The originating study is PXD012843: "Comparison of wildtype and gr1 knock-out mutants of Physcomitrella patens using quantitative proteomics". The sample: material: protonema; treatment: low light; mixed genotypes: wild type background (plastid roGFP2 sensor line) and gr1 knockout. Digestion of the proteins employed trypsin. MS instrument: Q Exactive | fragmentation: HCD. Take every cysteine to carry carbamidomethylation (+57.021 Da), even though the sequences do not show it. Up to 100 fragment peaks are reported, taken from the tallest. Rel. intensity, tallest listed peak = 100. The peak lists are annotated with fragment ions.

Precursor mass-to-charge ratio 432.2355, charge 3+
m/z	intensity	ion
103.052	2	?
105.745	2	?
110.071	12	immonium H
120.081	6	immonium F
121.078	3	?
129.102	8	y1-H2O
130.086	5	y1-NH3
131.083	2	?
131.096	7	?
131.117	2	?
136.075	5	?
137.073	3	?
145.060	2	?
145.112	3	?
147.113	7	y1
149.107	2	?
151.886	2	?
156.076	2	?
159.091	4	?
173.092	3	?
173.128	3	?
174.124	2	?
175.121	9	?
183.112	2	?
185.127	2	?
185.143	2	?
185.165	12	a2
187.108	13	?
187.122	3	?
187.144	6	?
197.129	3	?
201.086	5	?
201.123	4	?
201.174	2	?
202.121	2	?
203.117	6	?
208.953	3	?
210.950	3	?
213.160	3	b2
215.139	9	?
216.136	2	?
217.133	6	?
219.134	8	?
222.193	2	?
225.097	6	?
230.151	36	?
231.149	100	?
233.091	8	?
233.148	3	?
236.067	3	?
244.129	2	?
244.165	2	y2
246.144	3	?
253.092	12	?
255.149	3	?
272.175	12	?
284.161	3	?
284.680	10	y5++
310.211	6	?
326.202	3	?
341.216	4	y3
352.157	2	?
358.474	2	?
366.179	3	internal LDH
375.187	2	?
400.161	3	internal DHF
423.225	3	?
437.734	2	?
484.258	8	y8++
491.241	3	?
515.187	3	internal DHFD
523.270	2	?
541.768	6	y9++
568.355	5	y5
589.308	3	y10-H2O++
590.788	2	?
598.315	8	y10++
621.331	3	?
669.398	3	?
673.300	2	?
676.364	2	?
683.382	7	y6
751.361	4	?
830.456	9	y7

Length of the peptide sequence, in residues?
A total of 11 residues.

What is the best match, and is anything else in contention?
VLDHFDARPPK
Estimated confidence: near certain, 99%
Competing matches: nothing close

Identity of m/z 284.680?
m/z 284.680 is y5++: the last 5 residues (ARPPK), charge 2+.

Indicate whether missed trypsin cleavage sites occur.
No missed sites.

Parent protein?
Glutamate decarboxylase (LOC112291391, A0A2K1JIQ4), residues 444 to 454.

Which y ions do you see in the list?
y1, y2, y3, y5, y6, y7, y8, y9 and y10.